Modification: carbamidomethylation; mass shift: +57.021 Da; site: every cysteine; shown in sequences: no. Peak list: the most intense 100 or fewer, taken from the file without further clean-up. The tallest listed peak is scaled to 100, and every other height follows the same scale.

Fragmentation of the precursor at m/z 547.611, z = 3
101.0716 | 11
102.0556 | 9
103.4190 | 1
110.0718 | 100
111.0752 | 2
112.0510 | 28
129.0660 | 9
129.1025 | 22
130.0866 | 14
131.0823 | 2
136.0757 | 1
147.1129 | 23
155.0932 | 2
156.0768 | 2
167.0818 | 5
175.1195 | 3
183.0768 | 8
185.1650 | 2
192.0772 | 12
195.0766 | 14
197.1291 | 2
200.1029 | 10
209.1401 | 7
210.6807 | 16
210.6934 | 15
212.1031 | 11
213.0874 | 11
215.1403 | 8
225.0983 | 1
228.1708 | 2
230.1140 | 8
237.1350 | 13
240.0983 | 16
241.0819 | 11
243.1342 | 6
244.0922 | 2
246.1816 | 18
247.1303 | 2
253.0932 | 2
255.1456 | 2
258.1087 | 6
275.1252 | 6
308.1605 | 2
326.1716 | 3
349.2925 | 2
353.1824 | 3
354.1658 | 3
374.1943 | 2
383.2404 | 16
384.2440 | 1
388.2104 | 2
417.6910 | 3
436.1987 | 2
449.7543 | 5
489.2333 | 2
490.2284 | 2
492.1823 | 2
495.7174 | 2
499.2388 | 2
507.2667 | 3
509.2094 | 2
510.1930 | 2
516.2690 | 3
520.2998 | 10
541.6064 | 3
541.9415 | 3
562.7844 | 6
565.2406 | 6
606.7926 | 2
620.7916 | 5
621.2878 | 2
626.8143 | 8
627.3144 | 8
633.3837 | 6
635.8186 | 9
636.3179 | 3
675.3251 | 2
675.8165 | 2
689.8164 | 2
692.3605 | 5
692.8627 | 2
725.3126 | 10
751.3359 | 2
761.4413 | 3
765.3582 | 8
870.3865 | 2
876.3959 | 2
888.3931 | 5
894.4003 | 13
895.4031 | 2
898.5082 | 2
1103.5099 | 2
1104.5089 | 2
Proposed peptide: QEIEQDHQLHHVK
Conf.: 99%
Could also be: nothing close
PTMs: none | Chemical formula: C70H109N23O23 | Backbone bonds with an ion: 10 of 12 | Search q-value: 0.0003 | Protein match: Thymosin beta (BOX15_Mlig018236g1, A0A267EH22) | Location: 47-59 | Organism: Macrostomum lignano
Assignments: y1 +K (147.1129), y2 +V (246.1816), y3 +H (383.2404), y4 +H (520.2998), y5 +L (633.3837), y6 +Q (761.4413), y7 +H (898.5082), y7++ (449.7543), y8++ +D (507.2667), y10++ +EQ (635.8186), y11++ +I (692.3605), b2 +QE (258.1087), y1-H2O (129.1025), y1-NH3 (130.0866), y2-H2O (228.1708), y9-NH3++ (562.7844), y10-H2O++ (626.8143), b2-H2O (240.0983), b2-NH3 (241.0819), b3-H2O (353.1824), b3-NH3 (354.1658), b6-H2O (725.3126), b8-H2O++ (495.7174), b9-H2O (1103.5099), b10-H2O++ (620.7916), b11-NH3++ (689.8164), a1 (101.0716), a2 (230.1140), parent-H2O+++ (541.6064), int. HV-CO (209.1401), int. EI-CO (215.1403), int. DH-CO (225.0983), int. HV (237.1350), int. EI (243.1342), int. QD (244.0922), int. HH-CO (247.1303), int. DH (253.0932), int. HH (275.1252), int. HHV (374.1943), int. LHH (388.2104), int. QDHQ (509.2094), int. EQDH (510.1930), int. HQLH (516.2690), immonium E (102.0556), immonium H (110.0718), immonium H 13C (111.0752), y3 13C (384.2440), parent-H2O+++ 13C (541.9415), b10-H2O++ 13C (621.2878), y10-H2O++ 13C (627.3144), y10++ 13C (636.3179), y11++ 13C (692.8627), b9-H2O 13C (1104.5089)

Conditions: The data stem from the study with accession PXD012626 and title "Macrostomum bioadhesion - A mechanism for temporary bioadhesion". Organism(s): Macrostomum lignano. Protein digestion was performed with trypsin. Setup: Q Exactive, HCD.